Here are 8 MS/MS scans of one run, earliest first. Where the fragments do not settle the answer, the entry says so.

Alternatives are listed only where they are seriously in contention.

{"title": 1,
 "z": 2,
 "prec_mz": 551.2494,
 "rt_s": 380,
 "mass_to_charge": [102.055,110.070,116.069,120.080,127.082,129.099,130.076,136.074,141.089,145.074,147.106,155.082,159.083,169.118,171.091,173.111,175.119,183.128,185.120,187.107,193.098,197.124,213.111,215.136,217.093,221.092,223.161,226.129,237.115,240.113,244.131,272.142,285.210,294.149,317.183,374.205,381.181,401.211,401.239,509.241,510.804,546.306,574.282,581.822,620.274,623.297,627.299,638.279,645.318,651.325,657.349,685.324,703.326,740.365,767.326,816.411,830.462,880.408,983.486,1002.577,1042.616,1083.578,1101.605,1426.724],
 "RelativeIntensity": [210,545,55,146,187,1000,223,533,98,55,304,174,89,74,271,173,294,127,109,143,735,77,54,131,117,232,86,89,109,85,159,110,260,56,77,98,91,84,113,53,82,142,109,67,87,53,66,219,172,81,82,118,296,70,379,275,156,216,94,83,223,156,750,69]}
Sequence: GYLEEQSM[+15.9949]K picked at isotope +1
Certainty: 0.95
Runners-up: none close
PTMs: oxidation on M8
Elemental formula: C46H73N11O18S
Calculated mass: 1099.4856 Da
Intensity explained: 31%
Bonds covered: 6 of 8
Peak identities: 102.055 (Imm-E) | 136.074 (Imm-Y) | 193.098 (a2+) | 221.092 (b2+) | 294.149 (y2+) | 317.183 (y3-CH4SO+) | 381.181 (y3+) | 509.241 (y4+) | 574.282 (y5-CH4SO+) | 620.274 (y5-H2O+) | 638.279 (y5+) | 703.326 (y6-CH4SO+) | 767.326 (y6+) | 816.411 (y7-CH4SO+) | 880.408 (y7+)

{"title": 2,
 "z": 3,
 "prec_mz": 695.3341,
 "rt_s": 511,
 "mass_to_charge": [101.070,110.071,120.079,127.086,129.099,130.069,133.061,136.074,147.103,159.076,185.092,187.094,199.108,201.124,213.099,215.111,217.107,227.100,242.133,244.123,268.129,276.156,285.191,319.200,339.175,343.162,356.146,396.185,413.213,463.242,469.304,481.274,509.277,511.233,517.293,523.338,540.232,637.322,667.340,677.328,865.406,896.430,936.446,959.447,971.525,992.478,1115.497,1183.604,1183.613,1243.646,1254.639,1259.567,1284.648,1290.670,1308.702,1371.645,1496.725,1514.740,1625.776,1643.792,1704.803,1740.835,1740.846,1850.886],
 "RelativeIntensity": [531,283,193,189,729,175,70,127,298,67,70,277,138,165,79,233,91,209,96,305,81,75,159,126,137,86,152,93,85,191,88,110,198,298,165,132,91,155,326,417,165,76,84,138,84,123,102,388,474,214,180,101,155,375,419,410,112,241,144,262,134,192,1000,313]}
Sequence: VDQPEETTPDNGRLPDATK picked at isotope +1
Certainty: 0.90
Runners-up: none close
PTMs: none
Elemental formula: C86H139N25O35
Calculated mass: 2081.9865 Da
Intensity explained: 21%
Bonds covered: 8 of 18
Peak identities: 101.070 (Imm-Q) | 319.200 (y3+) | 343.162 (b3+) | 971.525 (y9+) | 992.478 (y18++) | 1183.604 (y11+) | 1284.648 (y12+) | 1496.725 (y14-H2O+) | 1514.740 (y14+) | 1625.776 (y15-H2O+) | 1643.792 (y15+) | 1740.835 (y16+) | 1850.886 (y17-H2O+)

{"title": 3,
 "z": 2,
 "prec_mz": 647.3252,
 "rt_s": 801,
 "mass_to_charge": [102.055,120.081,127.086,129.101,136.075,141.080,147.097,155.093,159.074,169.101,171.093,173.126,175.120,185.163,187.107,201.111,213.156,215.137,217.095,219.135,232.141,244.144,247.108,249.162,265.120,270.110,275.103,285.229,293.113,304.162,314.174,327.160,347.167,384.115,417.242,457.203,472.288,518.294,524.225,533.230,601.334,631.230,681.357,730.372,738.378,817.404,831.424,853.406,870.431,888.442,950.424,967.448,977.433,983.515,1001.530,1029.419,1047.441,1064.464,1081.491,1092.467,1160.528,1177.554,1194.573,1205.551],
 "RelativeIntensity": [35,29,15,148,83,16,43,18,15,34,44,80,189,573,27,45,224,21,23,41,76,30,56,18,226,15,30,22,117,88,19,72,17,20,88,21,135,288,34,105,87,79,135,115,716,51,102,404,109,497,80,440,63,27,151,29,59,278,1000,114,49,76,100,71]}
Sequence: VLNNDGYTIER
Certainty: 0.99
Runners-up: none close
PTMs: none
Elemental formula: C55H88N16O20
Calculated mass: 1292.6361 Da
Intensity explained: 61%
Bonds covered: 10 of 10
Peptide ends: one end was not made by the enzyme
Peak identities: 102.055 (Imm-E) | 136.075 (Imm-Y) | 175.120 (y1+) | 185.163 (a2+) | 215.137 (int(TI)) | 247.108 (int(YT-H2O)) | 265.120 (int(YT)) | 304.162 (y2+) | 417.242 (y3+) | 457.203 (int(LNND)) | 518.294 (y4+) | 681.357 (y5+) | 738.378 (y6+) | 853.406 (y7+) | 950.424 (y8-NH3+) | 967.448 (y8+) | 1064.464 (y9-NH3+) | 1081.491 (y9+) | 1177.554 (y10-NH3+) | 1194.573 (y10+)

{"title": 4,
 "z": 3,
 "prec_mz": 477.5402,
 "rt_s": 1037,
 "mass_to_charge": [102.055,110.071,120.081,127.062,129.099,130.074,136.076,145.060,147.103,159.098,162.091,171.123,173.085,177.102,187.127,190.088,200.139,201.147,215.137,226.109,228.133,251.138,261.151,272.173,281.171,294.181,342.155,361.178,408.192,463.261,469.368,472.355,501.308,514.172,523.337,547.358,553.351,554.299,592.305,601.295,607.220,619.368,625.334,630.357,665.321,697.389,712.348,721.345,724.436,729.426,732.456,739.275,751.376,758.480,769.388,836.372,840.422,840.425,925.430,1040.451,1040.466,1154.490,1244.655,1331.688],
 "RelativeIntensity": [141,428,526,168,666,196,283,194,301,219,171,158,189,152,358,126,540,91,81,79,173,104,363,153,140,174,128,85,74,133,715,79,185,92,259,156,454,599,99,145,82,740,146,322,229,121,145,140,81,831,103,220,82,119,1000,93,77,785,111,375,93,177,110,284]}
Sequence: GFHIHEFGDNSNG
Certainty: 0.60
Runners-up: none close
Peak identities: 102.055 (Imm-E) | 110.071 (Imm-H) | 120.081 (Imm-F) | 177.102 (a2+) | 342.155 (b3+) | 361.178 (b6++) | 592.305 (b5+) | 721.345 (b6+) | 925.430 (b8+) | 1040.451 (b9+) | 1154.490 (b10+)

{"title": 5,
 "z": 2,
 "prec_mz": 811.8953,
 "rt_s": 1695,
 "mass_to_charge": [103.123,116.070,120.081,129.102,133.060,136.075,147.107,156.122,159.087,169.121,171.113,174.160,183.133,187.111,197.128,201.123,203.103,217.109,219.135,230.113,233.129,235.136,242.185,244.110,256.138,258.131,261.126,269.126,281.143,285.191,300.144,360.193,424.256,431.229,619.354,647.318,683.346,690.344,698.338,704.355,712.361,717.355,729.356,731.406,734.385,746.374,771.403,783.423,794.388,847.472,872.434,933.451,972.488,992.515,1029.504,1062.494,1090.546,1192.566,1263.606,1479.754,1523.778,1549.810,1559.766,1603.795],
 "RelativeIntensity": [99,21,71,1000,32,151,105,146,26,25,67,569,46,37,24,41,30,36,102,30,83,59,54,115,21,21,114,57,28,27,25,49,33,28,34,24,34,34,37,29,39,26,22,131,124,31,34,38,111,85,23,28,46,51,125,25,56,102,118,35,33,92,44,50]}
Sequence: PYVAYGYPSYSTVR
Certainty: 0.85
Runners-up: none close
PTMs: none
Elemental formula: C77H107N17O22
Calculated mass: 1621.7777 Da
Intensity explained: 17%
Bonds covered: 6 of 13
Peptide ends: one end was not made by the enzyme
Peak identities: 136.075 (Imm-Y) | 233.129 (a2+) | 261.126 (b2+) | 360.193 (b3+) | 431.229 (b4+) | 712.361 (y6+) | 972.488 (y8+) | 1029.504 (y9+) | 1192.566 (y10+) | 1263.606 (y11+)

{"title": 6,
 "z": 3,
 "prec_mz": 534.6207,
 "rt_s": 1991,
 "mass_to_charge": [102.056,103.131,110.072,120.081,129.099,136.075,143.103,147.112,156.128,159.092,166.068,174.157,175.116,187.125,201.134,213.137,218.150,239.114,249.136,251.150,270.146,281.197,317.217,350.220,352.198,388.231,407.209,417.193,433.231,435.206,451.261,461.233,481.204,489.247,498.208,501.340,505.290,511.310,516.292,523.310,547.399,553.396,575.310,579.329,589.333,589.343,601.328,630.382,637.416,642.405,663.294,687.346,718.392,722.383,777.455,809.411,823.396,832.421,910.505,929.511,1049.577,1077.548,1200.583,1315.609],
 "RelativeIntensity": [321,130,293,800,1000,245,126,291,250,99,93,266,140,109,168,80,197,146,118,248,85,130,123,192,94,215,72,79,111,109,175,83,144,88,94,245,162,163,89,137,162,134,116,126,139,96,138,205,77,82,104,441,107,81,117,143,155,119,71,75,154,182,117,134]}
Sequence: IHVTQEDFELAVAK picked at isotope +2
Certainty: 0.99
Runners-up: none close
PTMs: none
Elemental formula: C72H114N18O23
Calculated mass: 1598.8304 Da
Intensity explained: 32%
Bonds covered: 10 of 13
Peak identities: 102.056 (Imm-E) | 110.072 (Imm-H) | 120.081 (Imm-F) | 147.112 (y1+) | 218.150 (y2+) | 251.150 (b2+) | 317.217 (y3+) | 350.220 (b3+) | 451.261 (b4+) | 501.340 (y5+) | 579.329 (b5+) | 630.382 (y6+) | 777.455 (y7+) | 823.396 (b7+)

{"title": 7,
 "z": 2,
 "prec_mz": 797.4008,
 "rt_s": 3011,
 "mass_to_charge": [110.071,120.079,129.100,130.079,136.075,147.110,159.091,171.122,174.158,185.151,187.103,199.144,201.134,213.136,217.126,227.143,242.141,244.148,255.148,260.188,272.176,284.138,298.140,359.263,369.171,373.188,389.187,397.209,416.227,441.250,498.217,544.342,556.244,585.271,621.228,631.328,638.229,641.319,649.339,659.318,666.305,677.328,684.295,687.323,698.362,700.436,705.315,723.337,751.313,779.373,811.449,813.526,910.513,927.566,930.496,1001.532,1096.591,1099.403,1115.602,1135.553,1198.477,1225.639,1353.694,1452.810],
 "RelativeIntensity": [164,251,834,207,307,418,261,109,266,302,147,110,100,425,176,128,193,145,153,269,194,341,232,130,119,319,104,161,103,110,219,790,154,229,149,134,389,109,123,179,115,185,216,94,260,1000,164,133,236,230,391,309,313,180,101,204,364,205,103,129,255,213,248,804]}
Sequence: [+26.0157]-DVGAEWVILGHSER
Certainty: 0.85
Runners-up: none close
PTMs: an acetaldehyde adduct on the N-terminus
Calculated mass: 1592.7947 Da
Intensity explained: 23%
Bonds covered: 8 of 13
Peak identities: 110.071 (Imm-H) | 159.091 (Imm-W) | 298.140 (b3+) | 369.171 (b4+) | 373.188 (y3-H2O+) | 498.217 (b5+) | 585.271 (y5+) | 684.295 (b6+) | 698.362 (y6+) | 811.449 (y7+) | 910.513 (y8+) | 1096.591 (y9+) | 1225.639 (y10+) | 1353.694 (y12+)

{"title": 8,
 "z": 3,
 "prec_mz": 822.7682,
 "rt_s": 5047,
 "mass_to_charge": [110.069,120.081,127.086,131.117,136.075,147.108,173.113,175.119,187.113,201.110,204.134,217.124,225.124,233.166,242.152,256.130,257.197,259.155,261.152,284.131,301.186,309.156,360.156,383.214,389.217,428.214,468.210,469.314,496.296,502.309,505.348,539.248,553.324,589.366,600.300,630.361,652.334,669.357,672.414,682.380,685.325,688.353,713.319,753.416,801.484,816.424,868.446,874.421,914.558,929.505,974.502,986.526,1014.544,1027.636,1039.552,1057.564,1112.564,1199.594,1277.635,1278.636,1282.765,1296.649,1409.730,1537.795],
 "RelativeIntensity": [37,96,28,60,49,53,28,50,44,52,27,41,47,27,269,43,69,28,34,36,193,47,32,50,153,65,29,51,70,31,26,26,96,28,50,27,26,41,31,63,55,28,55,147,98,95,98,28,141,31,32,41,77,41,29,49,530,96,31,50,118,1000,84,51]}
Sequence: LQFLQN[+0.9840]AIGAIPSPFDAWLAHR
Certainty: 0.95
Runners-up: none close
PTMs: deamidation on N6
Elemental formula: C116H172N30O30
Calculated mass: 2465.2856 Da
Intensity explained: 64%
Bonds covered: 17 of 21
Peak identities: 110.069 (Imm-H) | 120.081 (Imm-F) | 175.119 (y1+) | 225.124 (b2-NH3+) | 242.152 (b2+) | 360.156 (int(PFD)) | 383.214 (y3+) | 389.217 (b3+) | 428.214 (int(LQN[+0.9840]A)) | 496.296 (y4+) | 502.309 (b4+) | 600.300 (y10++) | 630.361 (b5+) | 682.380 (y5+) | 753.416 (y6+) | 816.424 (b7+) | 868.446 (y7+) | 929.505 (b8+) | 974.502 (y18-NH3++) | 986.526 (b9+) | 1039.552 (y19++) | 1057.564 (b10+) | 1112.564 (y9+) | 1199.594 (y10+) | 1278.636 (y11-H2O+) | 1296.649 (y11+) | 1409.730 (y12+) | 1537.795 (y14+)

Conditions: Enzyme used for proteolysis: trypsin.